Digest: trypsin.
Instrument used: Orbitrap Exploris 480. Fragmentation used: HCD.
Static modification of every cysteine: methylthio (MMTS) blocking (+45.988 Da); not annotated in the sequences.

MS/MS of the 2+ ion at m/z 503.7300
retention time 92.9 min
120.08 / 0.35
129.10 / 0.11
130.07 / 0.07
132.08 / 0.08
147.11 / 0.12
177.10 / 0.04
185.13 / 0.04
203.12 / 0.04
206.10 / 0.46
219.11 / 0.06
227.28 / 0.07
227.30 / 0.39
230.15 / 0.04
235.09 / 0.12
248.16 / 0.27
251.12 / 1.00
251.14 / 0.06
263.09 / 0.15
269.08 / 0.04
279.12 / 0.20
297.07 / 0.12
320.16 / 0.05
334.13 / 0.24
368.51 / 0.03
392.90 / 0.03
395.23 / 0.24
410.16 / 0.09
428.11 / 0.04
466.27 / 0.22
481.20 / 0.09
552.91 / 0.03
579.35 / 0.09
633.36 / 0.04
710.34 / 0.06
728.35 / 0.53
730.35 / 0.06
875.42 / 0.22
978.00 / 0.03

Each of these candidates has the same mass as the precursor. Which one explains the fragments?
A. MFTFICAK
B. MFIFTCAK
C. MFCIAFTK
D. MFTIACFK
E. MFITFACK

Best fit: C
b and y ions matched in the spectrum: 4 for A, 4 for B, 9 for C, 4 for D and 4 for E.

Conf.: almost certain
Assignments: 120.08 imm. F | 129.10 y1-H2O | 147.11 y1 | 185.13 int IA | 219.11 int AF | 230.15 y2-H2O | 235.09 int CI-CO | 248.16 y2 | 251.12 a2 | 263.09 int CI | 269.08 int FC-CO | 279.12 b2 | 297.07 int FC | 320.16 int AFT | 334.13 int CIA | 395.23 y3 | 410.16 int FCI | 428.11 b3 | 466.27 y4 | 481.20 int FCIA | 579.35 y5 | 710.34 y6-H2O | 728.35 y6 | 875.42 y7